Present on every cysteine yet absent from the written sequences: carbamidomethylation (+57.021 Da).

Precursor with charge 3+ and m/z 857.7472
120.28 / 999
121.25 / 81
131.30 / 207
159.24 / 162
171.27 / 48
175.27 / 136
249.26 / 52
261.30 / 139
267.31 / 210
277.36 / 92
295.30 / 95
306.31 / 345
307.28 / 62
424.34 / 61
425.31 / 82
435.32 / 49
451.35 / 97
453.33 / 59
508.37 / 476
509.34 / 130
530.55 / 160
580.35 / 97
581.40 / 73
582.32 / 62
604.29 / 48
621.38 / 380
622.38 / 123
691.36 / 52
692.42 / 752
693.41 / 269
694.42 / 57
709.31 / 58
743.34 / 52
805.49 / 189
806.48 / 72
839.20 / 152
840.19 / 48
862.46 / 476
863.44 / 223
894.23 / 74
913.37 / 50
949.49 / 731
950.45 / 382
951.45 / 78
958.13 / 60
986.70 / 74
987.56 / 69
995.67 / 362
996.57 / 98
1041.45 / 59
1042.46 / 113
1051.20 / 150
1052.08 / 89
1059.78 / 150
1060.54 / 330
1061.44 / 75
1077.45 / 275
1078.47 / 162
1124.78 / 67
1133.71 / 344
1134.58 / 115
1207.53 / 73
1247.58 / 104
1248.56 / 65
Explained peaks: y1 +R 175.27 | y3 +FE 451.35 | y4 +G 508.37 | y5 +L 621.38 | y6 +A 692.42 | y7 +I 805.49 | y8 +G 862.46 | y9 +S 949.49 | y10 +Q 1077.45 | y12 +GL 1247.58 | y15^2 +HEY 839.20 | y18^2 +GQQ 995.67 | y20^2 +FE 1133.71 | b2 +SA 159.24 | b3 +F 306.31 | b4 +F 453.33 | b12^2 691.36 | y5-NH3 604.29 | y17-H2O^2 958.13 | y18-H2O^2 986.70 | y19-H2O^2 1051.20 | y20-H2O^2 1124.78 | b4-H2O 435.32 | a4 425.31 | imm(F) 120.28 | y4 iso1 509.34 | y5 iso1 622.38 | y6 iso1 693.41 | y7 iso1 806.48 | y8 iso1 863.44 | y9 iso1 950.45 | y10 iso1 1078.47 | y12 iso1 1248.56
Top hit: SAFFEGQQHEYGLQSGIALGFER [0.99]
Mods: none | Elemental formula: C116H167N31O36 | Calculated mass: 2570.2190 Da | Precursor error: +0.3 ppm | Share of listed intensity explained: 73% | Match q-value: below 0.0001 | Protein: Integrator complex subunit 2 (IntS2, Q9VX31) | Position in protein: 99-121 | Protein's organism: Drosophila melanogaster | Stretches of unproven order: S1-A2, G6-Q8, H9-Y11, F21-E22

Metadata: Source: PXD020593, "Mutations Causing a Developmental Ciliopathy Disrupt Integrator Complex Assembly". Species listed for the study: Drosophila melanogaster and Homo sapiens. The sample: strain: S2. Digestion was done with trypsin. Acquisition instrument: Orbitrap Fusion. MS2 resolution: low (0.5 m/z tolerance).